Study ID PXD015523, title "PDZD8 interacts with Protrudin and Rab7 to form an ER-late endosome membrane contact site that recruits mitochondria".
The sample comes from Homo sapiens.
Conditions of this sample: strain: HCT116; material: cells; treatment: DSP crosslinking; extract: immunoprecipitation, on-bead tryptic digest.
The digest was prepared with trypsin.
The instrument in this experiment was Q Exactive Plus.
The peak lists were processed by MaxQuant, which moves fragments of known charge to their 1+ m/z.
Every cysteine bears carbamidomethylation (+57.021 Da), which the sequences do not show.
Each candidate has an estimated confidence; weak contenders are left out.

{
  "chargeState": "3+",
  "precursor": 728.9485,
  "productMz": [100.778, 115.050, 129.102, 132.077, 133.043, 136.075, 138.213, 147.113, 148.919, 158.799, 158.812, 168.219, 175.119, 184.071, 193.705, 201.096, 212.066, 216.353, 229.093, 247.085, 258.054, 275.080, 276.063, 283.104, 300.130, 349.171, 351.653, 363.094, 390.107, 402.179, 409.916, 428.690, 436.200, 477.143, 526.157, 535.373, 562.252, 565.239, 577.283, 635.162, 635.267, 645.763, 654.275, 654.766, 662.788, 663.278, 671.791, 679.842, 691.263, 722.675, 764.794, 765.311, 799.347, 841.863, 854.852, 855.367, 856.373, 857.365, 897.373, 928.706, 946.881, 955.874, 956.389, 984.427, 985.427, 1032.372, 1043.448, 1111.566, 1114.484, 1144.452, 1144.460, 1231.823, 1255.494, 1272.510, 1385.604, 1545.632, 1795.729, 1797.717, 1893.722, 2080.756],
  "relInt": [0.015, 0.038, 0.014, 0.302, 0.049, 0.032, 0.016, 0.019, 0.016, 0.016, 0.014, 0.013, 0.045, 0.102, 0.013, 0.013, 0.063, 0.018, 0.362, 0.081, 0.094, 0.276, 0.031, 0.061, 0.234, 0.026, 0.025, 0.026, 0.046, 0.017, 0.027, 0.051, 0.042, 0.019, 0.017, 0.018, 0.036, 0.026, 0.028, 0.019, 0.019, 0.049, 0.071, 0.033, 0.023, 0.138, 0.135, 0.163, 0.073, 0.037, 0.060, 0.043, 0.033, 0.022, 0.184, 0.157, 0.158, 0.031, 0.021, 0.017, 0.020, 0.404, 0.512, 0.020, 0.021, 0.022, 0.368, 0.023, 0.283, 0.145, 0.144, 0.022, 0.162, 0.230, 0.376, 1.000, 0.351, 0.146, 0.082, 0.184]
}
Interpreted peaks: 1545.63 -> y12 | 955.87 -> y15^2 | 1385.60 -> y11 | 1795.73 -> y14 | 275.08 -> b2 | 1272.51 -> y10 | 854.85 -> y13^2 | 1255.49 -> y10-NH3 | 856.37 -> y7 | 1144.46 -> y9 | 258.05 -> b2-NH3 | 1893.72 -> y15-NH3 | 247.09 -> a2 | 428.69 -> y7^2 | 133.04 -> immonium C(cam) | 390.11 -> b3 | 175.12 -> y1 | 436.20 -> y3 | 799.35 -> y6 | 136.08 -> immonium Y | 276.06 -> CD internal | 565.24 -> y4 | 363.09 -> CDS internal | 351.65 -> y5^2 | 985.43 -> y8 isotope | 984.43 -> y8 | 946.88 -> y15-H2O^2 | 477.14 -> b4 | 402.18 -> CLQ internal | 526.16 -> CDSY internal
Suggested sequence: NCDSYCLQCQGPHECTR
Posterior probability: 99%
Other possibilities: none
Mods: only the fixed ones
Molecular formula: C84H129N29O32S4
Theoretical neutral mass: 2183.8241 Da
Precursor error: -0.2 ppm
Backbone bonds with an ion: 14 of 16
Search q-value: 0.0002
Protein match: Extracellular matrix organizing protein FRAS1 (FRAS1, Q86XX4)
Species: Homo sapiens
Neutral mass: 2183.824 Da
Order taken from the database: N1-C2, C15-T16